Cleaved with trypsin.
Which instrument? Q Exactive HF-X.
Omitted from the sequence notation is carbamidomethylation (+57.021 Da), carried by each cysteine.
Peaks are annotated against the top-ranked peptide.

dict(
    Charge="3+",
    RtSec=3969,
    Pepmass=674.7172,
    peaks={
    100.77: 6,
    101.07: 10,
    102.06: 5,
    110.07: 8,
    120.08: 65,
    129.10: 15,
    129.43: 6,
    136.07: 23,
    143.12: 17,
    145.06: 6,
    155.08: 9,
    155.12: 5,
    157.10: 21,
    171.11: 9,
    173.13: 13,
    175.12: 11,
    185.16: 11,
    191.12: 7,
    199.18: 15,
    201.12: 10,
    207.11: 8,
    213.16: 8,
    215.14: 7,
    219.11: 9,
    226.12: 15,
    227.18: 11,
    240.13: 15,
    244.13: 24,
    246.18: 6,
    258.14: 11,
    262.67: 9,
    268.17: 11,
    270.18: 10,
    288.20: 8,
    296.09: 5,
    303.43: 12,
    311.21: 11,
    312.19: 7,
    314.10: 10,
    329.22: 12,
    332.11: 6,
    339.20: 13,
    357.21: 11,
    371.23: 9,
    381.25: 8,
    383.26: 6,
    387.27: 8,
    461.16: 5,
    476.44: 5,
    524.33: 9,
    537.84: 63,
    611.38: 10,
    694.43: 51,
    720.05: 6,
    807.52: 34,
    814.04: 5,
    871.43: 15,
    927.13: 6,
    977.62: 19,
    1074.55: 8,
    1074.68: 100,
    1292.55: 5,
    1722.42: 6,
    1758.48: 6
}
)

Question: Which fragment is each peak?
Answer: {"175.12": "y1", "288.20": "y2", "387.27": "y3", "524.33": "y4", "262.67": "y4++", "694.43": "y6", "807.52": "y7", "977.62": "y9", "1074.68": "y10", "537.84": "y10++", "611.38": "y11++", "157.10": "b2", "244.13": "b3", "357.21": "b4", "226.12": "b3-H2O", "339.20": "b4-H2O", "129.10": "a2", "329.22": "a4", "143.12": "internal GL-CO", "145.06": "internal GS", "155.08": "internal PG", "171.11": "internal GL", "173.13": "internal SL-CO", "185.16": "internal VL-CO", "199.18": "internal LL-CO", "201.12": "internal SL", "213.16": "internal VL", "227.18": "internal LL", "240.13": "internal GSL-H2O", "258.14": "internal GSL", "268.17": "internal PGL", "314.10": "internal EDS-H2O", "332.11": "internal EDS", "371.23": "internal GSLL", "381.25": "internal PGLL", "102.06": "E immonium", "110.07": "H immonium", "120.08": "F immonium"}

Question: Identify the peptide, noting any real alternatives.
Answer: VGSLLEDSFPGLLGLHVLR
Assignment confidence: 99%

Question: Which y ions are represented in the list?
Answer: y1, y2, y3, y4, y6, y7, y9, y10 and y11.